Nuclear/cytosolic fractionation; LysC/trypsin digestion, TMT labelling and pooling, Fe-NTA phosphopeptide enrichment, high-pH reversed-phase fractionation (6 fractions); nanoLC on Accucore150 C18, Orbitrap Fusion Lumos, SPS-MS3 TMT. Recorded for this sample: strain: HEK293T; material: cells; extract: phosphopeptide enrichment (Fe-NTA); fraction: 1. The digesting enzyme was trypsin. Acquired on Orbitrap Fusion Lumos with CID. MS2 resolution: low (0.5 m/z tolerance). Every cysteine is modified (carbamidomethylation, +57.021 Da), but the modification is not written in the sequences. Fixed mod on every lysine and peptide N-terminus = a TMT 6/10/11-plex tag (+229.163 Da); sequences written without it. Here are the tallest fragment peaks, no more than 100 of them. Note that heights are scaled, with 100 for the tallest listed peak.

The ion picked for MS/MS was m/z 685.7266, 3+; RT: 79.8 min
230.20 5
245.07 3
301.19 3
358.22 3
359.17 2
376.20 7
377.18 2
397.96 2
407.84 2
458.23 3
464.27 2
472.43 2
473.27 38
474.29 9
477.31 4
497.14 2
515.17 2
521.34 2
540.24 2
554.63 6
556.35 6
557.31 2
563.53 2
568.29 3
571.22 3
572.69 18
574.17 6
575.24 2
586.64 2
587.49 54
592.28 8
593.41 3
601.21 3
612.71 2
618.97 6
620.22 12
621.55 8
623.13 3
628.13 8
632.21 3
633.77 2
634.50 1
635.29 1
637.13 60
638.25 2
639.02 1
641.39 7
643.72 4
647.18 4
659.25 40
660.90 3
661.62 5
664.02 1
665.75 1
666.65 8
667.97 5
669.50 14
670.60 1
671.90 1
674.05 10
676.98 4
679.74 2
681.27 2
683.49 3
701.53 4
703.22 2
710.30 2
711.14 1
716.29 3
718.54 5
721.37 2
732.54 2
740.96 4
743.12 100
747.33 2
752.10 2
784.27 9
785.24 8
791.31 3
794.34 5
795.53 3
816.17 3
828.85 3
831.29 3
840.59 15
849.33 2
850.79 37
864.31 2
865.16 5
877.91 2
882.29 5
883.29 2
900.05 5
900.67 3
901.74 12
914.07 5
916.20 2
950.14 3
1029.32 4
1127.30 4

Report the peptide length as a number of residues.
Residues: 12.

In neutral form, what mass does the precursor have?
2054.158 Da = 3 × (m/z − 1.00728).

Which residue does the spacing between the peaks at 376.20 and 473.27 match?
Subtraction gives 97.07, which matches the residue mass of proline (P) (97.05).

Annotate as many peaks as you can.
376.20 y1 +K, 473.27 y2 +P, 882.29 y5 +PMT(+79.97), 301.19 b1 +A, 521.34 b3 +YG, 587.49 b7 2+, 701.53 b9 2+ +PM, 840.59 b11 2+ +T(+79.97)P, 556.35 y3-H3PO4, 784.27 y5-H3PO4, 743.12 b10-H3PO4 2+, 791.31 b11-H3PO4 2+, 620.22 b4 or y6 2+, 669.50 y8-H3PO4 2+ or y7 2+, 377.18 y1 isotope, 474.29 y2 isotope, 557.31 y3-H3PO4 isotope, 883.29 y5 isotope

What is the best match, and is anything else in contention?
{"AYGVPVKPMT(+79.97)PK": "near certain"}

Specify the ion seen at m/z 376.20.
The ion y1 gives the peak at m/z 376.20; it corresponds to the last residue (K), charge 1+.

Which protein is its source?
Cyclin-dependent kinase 10 (CDK10, Q15131), residues 187 to 198.